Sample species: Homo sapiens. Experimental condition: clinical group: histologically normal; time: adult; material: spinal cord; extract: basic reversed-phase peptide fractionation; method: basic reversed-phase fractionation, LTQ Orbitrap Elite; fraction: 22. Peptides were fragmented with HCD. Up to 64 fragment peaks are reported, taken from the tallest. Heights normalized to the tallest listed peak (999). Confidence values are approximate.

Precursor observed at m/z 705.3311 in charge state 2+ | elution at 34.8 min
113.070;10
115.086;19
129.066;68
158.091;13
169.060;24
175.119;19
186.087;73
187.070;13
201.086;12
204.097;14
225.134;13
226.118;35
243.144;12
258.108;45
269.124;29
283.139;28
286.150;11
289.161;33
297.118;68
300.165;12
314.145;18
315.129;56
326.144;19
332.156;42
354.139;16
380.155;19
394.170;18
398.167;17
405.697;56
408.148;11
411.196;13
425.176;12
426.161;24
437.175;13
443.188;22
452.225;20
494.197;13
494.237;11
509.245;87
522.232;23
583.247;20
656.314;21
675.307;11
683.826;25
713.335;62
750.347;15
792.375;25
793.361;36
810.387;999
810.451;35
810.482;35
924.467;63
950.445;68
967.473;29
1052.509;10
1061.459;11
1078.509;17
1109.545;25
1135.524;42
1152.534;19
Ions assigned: y8 (810.387) | y5 (509.245) | int. GQ (186.087) | b2 (129.066) | b4-H2O (297.118) | y9-NH3 (950.445) | y7 (713.335) | b4 (315.129) | y8(2+) (405.697) | b3 (258.108) | y11-NH3 (1135.524) | y8-NH3 (793.361) | y3 (289.161) | y9 (967.473) | int. EG-H2O (169.060) | b5-NH3 (426.161) | int. PGFGY (522.232) | b5 (443.188) | y6 (656.314) | y4 (452.225) | b6-NH3 (583.247) | y1 (175.119) | y10-NH3 (1078.509) | y1-NH3 (158.091) | int. EG (187.070) | b5-H2O (425.176) | int. AE (201.086) | int. QR[+0.9840] (286.150)
Rank 1: GAEGQR[+0.9840]PGFGYGGR [0.99]
Mods: citrullination on R6 | Formula: C60H88N20O20 | Theoretical neutral mass: 1408.6484 Da | Precursor error: -0.5 ppm | Matched intensity: 75% | Order not shown by the fragments: G1-A2